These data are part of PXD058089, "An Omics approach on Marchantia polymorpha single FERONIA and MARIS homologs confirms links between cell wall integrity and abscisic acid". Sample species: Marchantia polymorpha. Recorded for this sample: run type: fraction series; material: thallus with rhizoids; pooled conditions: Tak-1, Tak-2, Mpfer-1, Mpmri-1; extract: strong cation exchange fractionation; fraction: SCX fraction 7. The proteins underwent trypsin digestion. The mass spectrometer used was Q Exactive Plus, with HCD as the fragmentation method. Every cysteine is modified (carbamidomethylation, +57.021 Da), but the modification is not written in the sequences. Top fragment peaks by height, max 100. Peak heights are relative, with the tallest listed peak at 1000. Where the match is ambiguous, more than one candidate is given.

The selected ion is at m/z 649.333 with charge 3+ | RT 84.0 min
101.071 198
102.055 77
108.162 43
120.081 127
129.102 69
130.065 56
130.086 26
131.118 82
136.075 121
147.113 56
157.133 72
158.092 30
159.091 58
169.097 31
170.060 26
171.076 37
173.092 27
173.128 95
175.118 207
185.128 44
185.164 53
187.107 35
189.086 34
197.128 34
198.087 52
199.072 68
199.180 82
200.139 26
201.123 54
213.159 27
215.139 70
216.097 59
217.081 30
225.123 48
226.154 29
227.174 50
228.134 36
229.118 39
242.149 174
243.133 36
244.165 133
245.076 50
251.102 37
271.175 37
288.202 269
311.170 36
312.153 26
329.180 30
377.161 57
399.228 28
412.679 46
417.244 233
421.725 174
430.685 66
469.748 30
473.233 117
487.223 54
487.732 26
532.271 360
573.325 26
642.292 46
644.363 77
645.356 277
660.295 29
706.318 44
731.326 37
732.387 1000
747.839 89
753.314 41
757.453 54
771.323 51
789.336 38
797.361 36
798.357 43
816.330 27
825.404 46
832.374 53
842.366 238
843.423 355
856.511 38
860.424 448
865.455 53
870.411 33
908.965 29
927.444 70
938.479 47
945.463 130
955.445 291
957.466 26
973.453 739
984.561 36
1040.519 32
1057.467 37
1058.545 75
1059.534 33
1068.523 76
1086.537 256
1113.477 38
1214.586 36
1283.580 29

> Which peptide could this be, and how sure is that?
* ESADRETALLQSLDELR: 0.99

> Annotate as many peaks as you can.
175.118,y1
288.202,y2
417.244,y3
532.271,y4
645.356,y5
732.387,y6
865.455,y15++
908.965,y16++
217.081,b2
789.336,b7
430.685,b8++
973.453,b9
1086.537,b10
1214.586,b11
158.092,y1-NH3
271.175,y2-NH3
843.423,y7-NH3
421.725,y7-H2O++
199.072,b2-H2O
771.323,b7-H2O
842.366,b8-H2O
955.445,b9-H2O
1068.523,b10-H2O
102.055,a1
189.086,a2
945.463,a9
1058.545,a10
157.133,internal AL-CO
173.092,internal TA
173.128,internal SL-CO
185.128,internal AL
198.087,internal QS-H2O
199.180,internal LL-CO
201.123,internal SL
215.139,internal EL-CO
216.097,internal QS
225.123,internal EL-H2O
227.174,internal LL
229.118,internal LD
242.149,internal LQ
243.133,internal EL
245.076,internal DE
311.170,internal LQS-H2O
329.180,internal LQS
101.071,imm(Q)

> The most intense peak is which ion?
The annotation at m/z 732.387 is y6, which stands for the last 6 residues (SLDELR), charge 1+.

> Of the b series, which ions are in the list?
b2, b7, b8, b9, b10 and b11.

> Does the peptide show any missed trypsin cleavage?
Number missed: 1, directly after R5.

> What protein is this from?
TATA element modulatory factor 1 TATA binding domain-containing protein (AXG93_3017s1040, A0A176WHG9), residues 514 to 530.